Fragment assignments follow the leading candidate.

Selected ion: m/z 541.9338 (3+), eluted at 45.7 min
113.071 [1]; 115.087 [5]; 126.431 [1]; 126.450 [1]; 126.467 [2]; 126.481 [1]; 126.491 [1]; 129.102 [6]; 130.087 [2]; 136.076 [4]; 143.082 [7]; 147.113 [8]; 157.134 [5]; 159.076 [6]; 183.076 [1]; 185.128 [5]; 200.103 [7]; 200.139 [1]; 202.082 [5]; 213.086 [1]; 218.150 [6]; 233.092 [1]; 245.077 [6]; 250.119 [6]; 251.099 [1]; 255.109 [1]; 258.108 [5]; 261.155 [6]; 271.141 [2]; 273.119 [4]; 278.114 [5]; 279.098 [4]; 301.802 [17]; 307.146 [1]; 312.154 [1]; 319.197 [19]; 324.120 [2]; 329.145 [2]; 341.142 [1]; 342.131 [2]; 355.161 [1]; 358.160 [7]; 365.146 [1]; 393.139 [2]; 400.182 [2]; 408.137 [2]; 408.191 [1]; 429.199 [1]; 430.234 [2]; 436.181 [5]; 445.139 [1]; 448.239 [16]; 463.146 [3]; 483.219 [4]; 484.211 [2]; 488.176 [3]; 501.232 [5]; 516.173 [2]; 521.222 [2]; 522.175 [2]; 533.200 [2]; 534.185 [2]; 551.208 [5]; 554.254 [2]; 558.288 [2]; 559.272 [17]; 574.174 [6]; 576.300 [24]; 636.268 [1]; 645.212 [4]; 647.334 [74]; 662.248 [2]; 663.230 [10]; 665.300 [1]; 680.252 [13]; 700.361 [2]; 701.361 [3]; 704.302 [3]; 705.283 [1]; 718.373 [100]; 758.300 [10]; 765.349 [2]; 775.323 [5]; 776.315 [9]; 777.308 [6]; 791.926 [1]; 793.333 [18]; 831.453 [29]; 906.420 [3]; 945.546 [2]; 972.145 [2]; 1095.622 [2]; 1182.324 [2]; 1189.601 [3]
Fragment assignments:
- y1 +K, 147.11
- y2 +A, 218.15
- y3 +T, 319.20
- y4 +E, 448.24
- y5 +Q, 576.30
- y6 +A, 647.33
- y7 +A, 718.37
- y8 +L, 831.45
- b2 +AS, 159.08
- b3 +N, 273.12
- b4 +Y, 436.18
- b5 +D, 551.21
- b6 +E, 680.25
- b7 +L, 793.33
- b8 +L, 906.42
- y1-H2O, 129.10
- y1-NH3, 130.09
- y2-H2O, 200.14
- y5-H2O, 558.29
- y5-NH3, 559.27
- y7-H2O, 700.36
- b3-H2O, 255.11
- b5-H2O, 533.20
- b5-NH3, 534.19
- b6-NH3, 663.23
- b7-H2O, 775.32
- b7-NH3, 776.32
- internal-AA-CO, 115.09
- internal-AA, 143.08
- internal-LA-CO, 157.13
- internal-LA, 185.13
- internal-AQ, 200.10
- internal-SN, 202.08
- internal-DE, 245.08
- internal-NY-CO, 250.12
- internal-QE, 258.11
- internal-AAQ, 271.14
- internal-NY, 278.11
- internal-YD, 279.10
- internal-AQE, 329.15
- internal-DEL, 358.16
- internal-SNY, 365.15
- internal-NYD, 393.14
- internal-AAQE, 400.18
- internal-YDE, 408.14
- internal-YDEL, 521.22
- imm. Y, 136.08
Plausible peptides:
1) ASNYDELLAAQETAK	99%
Mods: none | Bond coverage: 13 of 14 | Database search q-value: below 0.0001 | Protein match: Probable endonuclease LCL3 (SMACR_05033, A0A8S9A2R0) | Measured neutral mass: 1622.780 Da | Order not fixed by the main ion series: A1-S2

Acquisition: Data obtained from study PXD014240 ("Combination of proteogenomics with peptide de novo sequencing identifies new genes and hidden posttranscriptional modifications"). Origin (species): Sordaria macrospora. Conditions of this sample: strain: R19027 (wild type); genotype: wild type; genome: PRJNA391581; material: mycelium; time: 7 days; medium: BMM liquid medium; method: trypsin digestion, pH 8. Protein digestion was performed with trypsin.